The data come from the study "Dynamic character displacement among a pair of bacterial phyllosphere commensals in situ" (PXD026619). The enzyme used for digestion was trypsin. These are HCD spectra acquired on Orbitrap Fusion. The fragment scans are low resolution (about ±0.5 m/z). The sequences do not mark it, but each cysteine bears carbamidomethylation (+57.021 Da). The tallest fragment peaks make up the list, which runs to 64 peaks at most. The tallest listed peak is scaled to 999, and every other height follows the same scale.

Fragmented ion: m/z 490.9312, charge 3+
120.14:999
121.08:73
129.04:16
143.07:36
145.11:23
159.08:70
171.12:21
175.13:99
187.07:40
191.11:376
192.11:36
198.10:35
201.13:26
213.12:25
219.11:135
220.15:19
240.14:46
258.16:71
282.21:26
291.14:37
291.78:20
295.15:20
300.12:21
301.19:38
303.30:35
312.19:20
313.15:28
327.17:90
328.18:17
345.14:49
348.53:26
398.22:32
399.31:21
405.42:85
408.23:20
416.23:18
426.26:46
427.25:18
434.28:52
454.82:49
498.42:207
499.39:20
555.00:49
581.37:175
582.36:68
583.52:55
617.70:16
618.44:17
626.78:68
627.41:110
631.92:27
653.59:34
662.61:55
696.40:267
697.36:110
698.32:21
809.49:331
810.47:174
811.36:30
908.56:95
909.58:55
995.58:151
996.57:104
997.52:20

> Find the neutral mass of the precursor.
It is 1469.772 Da, since (m/z − 1.00728) × 3 gives that value.

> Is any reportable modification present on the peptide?
None to report.

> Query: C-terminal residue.
Arginine, R.

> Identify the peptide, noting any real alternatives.
FASGLSVLDFMKR (very high)

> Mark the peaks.
F immonium = 120.14, y1 = 175.13, a2 = 191.11, b2-H2O = 201.13, b2 = 219.11, y2 = 303.30, b4-H2O = 345.14, y6++ = 405.42, y3 = 434.28, y7++ = 454.82, y8++ = 498.42, y9++ = 555.00, y4 = 581.37, y4 isotope = 582.36, y5 = 696.40, y5 isotope = 697.36, y6 = 809.49, y6 isotope = 810.47, y7 = 908.56, y7 isotope = 909.58, y8 = 995.58, y8 isotope = 996.57

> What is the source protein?
Histidinol dehydrogenase (hisD, A0A7Y7US35, Sphingomonas sanguinis), residues 378 to 390 (not unique: other genes encoding it, 1).

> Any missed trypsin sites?
1, C-terminal to K12.

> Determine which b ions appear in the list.
b2.